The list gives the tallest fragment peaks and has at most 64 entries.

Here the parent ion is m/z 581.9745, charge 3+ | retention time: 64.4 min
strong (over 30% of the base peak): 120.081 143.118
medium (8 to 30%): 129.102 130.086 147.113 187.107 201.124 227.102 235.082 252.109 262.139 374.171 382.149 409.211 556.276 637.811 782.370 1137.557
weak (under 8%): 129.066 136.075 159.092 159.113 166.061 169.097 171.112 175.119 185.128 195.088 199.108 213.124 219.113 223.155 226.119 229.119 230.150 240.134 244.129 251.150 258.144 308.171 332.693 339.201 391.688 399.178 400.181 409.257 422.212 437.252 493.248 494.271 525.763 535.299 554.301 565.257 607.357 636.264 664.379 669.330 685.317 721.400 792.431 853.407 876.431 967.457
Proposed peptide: (cam)-LSVLHGINAPEFFDK (90%)
Mods: carbamidomethylation on the N-terminus
Formula: C81H122N20O23
Explained intensity: 70%
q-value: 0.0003
Neutral mass: 1742.902 Da
Peak identities: 120.081 = imm. F | 129.102 = y1-H2O | 130.086 = y1-NH3 | 143.118 = a1 | 147.113 = y1 | 159.113 = SV-CO internal | 169.097 = AP internal | 171.112 = b1 | 187.107 = SV internal | 195.088 = HG internal | 199.108 = PE-CO internal | 223.155 = LH-CO internal | 227.102 = PE internal | 230.150 = a2 | 240.134 = b2-H2O | 244.129 = y2-H2O | 251.150 = LH internal | 258.144 = b2 | 262.139 = y2 | 308.171 = LHG internal | 332.693 = b6^2 | 339.201 = b3-H2O | 374.171 = PEF internal | 391.688 = y6^2 | 409.211 = y3 | 422.212 = HGIN internal | 437.252 = b8-H2O^2 | 556.276 = y4 | 607.357 = b5 | 636.264 = PEFFD internal | 637.811 = y11^2 | 664.379 = b6 | 685.317 = y5 | 782.370 = y6 | 853.407 = y7 | 967.457 = y8 | 1137.557 = y10

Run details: In terms of species, the sample is from Escherichia coli. The peptides come from proteins digested with trypsin. Mass spectrometer Q Exactive, fragmentation HCD.